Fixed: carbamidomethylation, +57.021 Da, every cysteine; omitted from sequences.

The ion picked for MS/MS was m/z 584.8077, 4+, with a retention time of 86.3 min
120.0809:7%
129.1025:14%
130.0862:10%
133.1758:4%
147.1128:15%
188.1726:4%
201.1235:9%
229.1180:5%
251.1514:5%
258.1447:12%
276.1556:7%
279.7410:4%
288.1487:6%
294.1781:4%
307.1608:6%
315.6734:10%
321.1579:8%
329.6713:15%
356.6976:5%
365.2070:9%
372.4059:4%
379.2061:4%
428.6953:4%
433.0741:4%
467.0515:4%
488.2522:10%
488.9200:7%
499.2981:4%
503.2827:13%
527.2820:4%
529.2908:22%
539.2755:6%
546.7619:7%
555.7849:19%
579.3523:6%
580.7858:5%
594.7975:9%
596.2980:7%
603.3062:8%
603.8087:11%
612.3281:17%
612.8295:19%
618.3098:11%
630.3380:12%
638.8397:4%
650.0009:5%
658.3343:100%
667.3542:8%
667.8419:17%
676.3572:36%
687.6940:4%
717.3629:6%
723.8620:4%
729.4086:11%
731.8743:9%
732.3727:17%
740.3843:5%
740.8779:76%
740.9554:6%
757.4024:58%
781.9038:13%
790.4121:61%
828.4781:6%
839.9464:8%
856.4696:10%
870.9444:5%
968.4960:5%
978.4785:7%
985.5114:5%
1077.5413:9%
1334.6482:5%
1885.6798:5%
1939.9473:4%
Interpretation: MRLQEVVEQLARQHDNLEK
How sure: 0.99
Mods: none; Chemical formula: C98H166N32O32S; Theoretical neutral mass: 2335.2067 Da; Explained intensity: 77%; Backbone bonds with an ion: 14 of 18; Neutral mass: 2335.202 Da
Annotation: 147.1128 [y1], 276.1556 [y2], 503.2827 [y4], 618.3098 [y5], 555.7849 [y9(2+)], 612.3281 [y10(2+)], 676.3572 [y11(2+)], 740.8779 [y12(2+)], 790.4121 [y13(2+)], 527.2820 [y13(3+)], 839.9464 [y14(2+)], 968.4960 [y16(2+)], 288.1487 [b2], 529.2908 [b4], 658.3343 [b5], 329.6713 [b5(2+)], 757.4024 [b6], 379.2061 [b6(2+)], 856.4696 [b7], 985.5114 [b8], 650.0009 [b16(3+)], 687.6940 [b17(3+)], 129.1025 [y1-H2O], 130.0862 [y1-NH3], 258.1447 [y2-H2O], 603.8087 [y10-NH3(2+)], 667.3542 [y11-H2O(2+)], 667.8419 [y11-NH3(2+)], 731.8743 [y12-H2O(2+)], 732.3727 [y12-NH3(2+)], 781.9038 [y13-NH3(2+)], 321.1579 [b5-NH3(2+)], 630.3380 [a5], 729.4086 [a6], 828.4781 [a7], 201.1235 [internal EV-CO], 229.1180 [internal EV], 612.8295 [y10(2+) 13C]

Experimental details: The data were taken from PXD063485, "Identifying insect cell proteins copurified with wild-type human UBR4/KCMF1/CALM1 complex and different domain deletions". Taxonomy: Trichoplusia ni. The sample: strain: High Five cells; material: purified recombinant human UBR4/KCMF1/CALM1 complex with copurified insect proteins; extract: HisTrap affinity and size-exclusion purification. The peptides result from digestion with trypsin. These are HCD spectra acquired on Orbitrap Exploris 480.